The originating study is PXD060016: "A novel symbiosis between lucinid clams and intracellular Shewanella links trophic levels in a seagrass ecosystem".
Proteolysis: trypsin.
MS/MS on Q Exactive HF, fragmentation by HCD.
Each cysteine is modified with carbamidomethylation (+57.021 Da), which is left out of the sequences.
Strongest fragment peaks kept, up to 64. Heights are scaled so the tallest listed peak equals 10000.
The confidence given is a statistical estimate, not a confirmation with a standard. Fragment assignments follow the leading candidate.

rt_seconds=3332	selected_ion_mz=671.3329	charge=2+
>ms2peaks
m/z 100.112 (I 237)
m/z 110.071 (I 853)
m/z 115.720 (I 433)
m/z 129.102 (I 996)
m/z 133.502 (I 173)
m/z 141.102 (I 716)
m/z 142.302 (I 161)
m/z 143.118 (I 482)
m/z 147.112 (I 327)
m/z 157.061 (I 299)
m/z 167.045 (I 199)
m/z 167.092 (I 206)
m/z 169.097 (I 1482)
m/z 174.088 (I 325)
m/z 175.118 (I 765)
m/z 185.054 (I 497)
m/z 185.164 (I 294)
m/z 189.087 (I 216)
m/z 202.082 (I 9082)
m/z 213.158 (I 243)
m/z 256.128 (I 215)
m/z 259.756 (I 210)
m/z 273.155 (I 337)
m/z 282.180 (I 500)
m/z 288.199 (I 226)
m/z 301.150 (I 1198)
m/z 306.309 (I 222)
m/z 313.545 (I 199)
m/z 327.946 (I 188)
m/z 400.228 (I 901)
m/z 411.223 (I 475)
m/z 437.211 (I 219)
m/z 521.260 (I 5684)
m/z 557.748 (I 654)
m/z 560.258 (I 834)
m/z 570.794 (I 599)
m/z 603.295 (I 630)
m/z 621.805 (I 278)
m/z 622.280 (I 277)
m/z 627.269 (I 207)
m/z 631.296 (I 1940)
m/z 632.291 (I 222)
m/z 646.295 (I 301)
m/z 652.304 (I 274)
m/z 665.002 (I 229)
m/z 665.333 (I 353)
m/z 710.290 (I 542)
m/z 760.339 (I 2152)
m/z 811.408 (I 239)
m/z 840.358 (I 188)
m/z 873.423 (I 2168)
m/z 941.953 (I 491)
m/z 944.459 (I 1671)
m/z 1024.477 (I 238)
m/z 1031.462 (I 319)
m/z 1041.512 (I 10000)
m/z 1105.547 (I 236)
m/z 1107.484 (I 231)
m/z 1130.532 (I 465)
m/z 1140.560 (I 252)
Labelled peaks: 141.102 -> internal PA-CO, 169.097 -> internal PA, 174.088 -> a2, 175.118 -> y1, 185.054 -> b2-NH3, 202.082 -> b2, 273.155 -> a3, 282.180 -> internal PAL, 301.150 -> b3, 400.228 -> y3, 411.223 -> internal PALE, 437.211 -> y7++, 521.260 -> y9++, 560.258 -> y4, 570.794 -> y10++, 631.296 -> y5, 760.339 -> y6, 873.423 -> y7, 944.459 -> y8, 1024.477 -> y9-NH3, 1041.512 -> y9
Shortlist: {"SNVPALEACPQR": 0.99}
Modified residues: only the fixed ones
Formula: C55H92N18O19S
Monoisotopic mass: 1340.6507 Da
Error: +0.4 ppm
Share of listed intensity explained: 77%
Backbone bonds with an ion: 9 of 11
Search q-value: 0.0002